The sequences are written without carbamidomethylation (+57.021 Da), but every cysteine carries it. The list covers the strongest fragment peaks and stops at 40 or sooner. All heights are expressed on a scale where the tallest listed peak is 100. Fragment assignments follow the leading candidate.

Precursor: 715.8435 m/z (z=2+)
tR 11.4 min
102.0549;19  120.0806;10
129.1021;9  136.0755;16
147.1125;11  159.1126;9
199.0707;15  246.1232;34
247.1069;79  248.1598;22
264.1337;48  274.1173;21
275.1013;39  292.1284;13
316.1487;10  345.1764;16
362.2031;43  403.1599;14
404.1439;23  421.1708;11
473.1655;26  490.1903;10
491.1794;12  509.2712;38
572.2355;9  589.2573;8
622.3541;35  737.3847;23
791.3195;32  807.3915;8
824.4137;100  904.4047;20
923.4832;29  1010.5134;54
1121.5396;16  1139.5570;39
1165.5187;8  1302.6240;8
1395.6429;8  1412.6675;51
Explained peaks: 147.11 y1 +K | 248.16 y2 +T | 362.20 y3 +N | 509.27 y4 +F | 622.35 y5 +L | 737.38 y6 +D | 824.41 y7 +S | 923.48 y8 +V | 1010.51 y9 +S | 1139.56 y10 +E | 1302.62 y11 +Y | 292.13 b2 +QY | 421.17 b3 +E | 129.10 y1-H2O | 345.18 y3-NH3 | 807.39 y7-NH3 | 1121.54 y10-H2O | 274.12 b2-H2O | 275.10 b2-NH3 | 403.16 b3-H2O | 404.14 b3-NH3 | 490.19 b4-H2O | 491.18 b4-NH3 | 589.26 b5-H2O | 791.32 b7-H2O | 904.40 b8-H2O | 1165.52 b10-H2O | 264.13 a2 | 316.15 int(ESV) | 102.05 immonium E | 120.08 immonium F | 136.08 immonium Y
Putative IDs:
1. QYESVSDLFNTK, 0.99
Calculated monoisotopic mass: 1429.6725 Da
Cleavages seen: 11 of 11
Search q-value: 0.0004
Precursor neutral mass: 1429.672 Da
Order taken from the database: none

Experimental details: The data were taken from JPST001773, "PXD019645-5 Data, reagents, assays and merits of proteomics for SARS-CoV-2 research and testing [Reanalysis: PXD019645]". Protease for the digest: trypsin. For these measurements the instrument was Orbitrap Fusion Lumos.